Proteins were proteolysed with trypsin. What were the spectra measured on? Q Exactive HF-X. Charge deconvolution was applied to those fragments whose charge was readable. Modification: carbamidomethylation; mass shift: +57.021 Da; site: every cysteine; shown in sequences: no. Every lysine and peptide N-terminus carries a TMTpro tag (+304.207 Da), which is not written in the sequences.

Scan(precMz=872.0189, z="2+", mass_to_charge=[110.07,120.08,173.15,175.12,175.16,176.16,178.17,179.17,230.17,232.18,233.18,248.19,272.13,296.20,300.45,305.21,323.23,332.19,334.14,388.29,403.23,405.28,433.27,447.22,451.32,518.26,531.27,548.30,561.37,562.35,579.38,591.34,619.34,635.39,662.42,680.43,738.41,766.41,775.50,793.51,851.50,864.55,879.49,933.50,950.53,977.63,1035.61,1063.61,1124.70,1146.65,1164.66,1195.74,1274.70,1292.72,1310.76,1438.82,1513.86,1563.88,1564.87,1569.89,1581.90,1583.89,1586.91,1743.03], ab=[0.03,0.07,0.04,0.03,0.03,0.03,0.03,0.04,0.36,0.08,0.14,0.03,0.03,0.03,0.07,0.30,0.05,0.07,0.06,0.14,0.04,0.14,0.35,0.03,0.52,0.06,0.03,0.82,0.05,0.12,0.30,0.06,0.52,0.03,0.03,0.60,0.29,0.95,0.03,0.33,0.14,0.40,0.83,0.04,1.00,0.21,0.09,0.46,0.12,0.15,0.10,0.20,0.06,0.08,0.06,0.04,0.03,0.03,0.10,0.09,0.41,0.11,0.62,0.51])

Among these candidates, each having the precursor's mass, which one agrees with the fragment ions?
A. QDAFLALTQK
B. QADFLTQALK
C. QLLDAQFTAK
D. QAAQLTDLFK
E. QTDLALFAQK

Candidate A, QDAFLALTQK. Matched ions (b and y): 18 for A, 10 for B, 4 for C, 4 for D and 6 for E.

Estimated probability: 0.99
What each peak is:
* 120.08 = F immonium
* 305.21 = intact tag
* 334.14 = internal-DAF
* 403.23 = internal-AFLA
* 405.28 = a1
* 433.27 = b1
* 447.22 = internal-DAFL
* 451.32 = y1
* 531.27 = b2-NH3
* 548.30 = b2
* 561.37 = y2-H2O
* 562.35 = y2-NH3
* 579.38 = y2
* 591.34 = a3
* 619.34 = b3
* 662.42 = y3-H2O
* 680.43 = y3
* 738.41 = a4
* 766.41 = b4
* 775.50 = y4-H2O
* 793.51 = y4
* 851.50 = a5
* 864.55 = y5
* 879.49 = b5
* 933.50 = b6-NH3
* 950.53 = b6
* 977.63 = y6
* 1035.61 = a7
* 1063.61 = b7
* 1124.70 = y7
* 1146.65 = b8-H2O
* 1164.66 = b8
* 1195.74 = y8
* 1274.70 = b9-H2O
* 1292.72 = b9
* 1310.76 = y9
* 1743.03 = precursor